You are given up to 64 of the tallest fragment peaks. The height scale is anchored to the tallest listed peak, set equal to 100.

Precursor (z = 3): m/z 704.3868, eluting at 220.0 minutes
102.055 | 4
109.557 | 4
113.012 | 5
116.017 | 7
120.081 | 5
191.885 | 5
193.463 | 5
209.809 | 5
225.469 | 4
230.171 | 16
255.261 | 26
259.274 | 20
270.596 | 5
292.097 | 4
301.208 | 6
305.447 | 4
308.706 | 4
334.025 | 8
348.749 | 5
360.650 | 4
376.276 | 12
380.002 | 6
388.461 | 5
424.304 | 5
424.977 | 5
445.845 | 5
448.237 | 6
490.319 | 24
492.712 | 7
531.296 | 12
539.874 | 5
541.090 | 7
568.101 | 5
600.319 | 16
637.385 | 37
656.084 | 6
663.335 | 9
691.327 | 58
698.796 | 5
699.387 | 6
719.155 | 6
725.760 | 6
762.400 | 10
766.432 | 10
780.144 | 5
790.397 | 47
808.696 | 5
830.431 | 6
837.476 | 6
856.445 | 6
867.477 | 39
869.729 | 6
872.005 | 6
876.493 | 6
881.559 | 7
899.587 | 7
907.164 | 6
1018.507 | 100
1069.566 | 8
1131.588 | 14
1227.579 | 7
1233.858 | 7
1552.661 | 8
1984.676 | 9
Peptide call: (+229.16)-ATEC(+57.02)VLDLLTEFNK(+229.16) (very high, 99%)
Modified residues: a TMT 6/10/11-plex tag on the N-terminus, carbamidomethylation on C4 and a TMT 6/10/11-plex tag on K14 | Molecular formula: C88[13C]8H157N19[15N]2O29S | Mass error: -0.0 ppm | Protein match: Fucolectin tachylectin-4 pentraxin-1 domain-containing protein (MGAL_10B059956, A0A8B6E4M4) | Residues: 26-39 | Neutral mass: 2110.139 Da | Order taken from the database: T2-E3, L6-D7
Peak assignments:
| m/z | ion |
|---|---|
| 376.276 | y1 |
| 490.319 | y2 |
| 637.385 | y3 |
| 766.432 | y4 |
| 867.477 | y5 |
| 301.208 | b1 |
| 531.296 | b3 |
| 691.327 | b4 |
| 790.397 | b5 |
| 1018.507 | b7 |
| 1131.588 | b8 |
| 663.335 | a4 |
| 762.400 | a5 |
| 102.055 | imm E |
| 120.081 | imm F |
| 230.171 | whole tag |

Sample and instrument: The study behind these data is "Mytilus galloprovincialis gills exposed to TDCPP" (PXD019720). The sample material stems from Mytilus galloprovincialis. Mediterranean mussels were exposed for 7 and 28 days to seawater (control), an acetone solvent control, or 10 µg/L of the flame retardant TDCPP, and their gill proteomes were compared. Gill protein pools from the six treatments were labelled with TMT 6-plex, with one pool per treatment in each of three multiplexed experiments. Each experiment was split into eight high-pH reversed-phase fractions. Sample conditions: run type: fraction series; material: gills; mixed conditions: control, solvent control (acetone) and TDCPP 10 µg/L at 7 and 28 days; extract: high pH reversed-phase peptide fraction; fraction: fraction 5. The digestion used trypsin. Acquisition was done on LTQ Orbitrap Elite.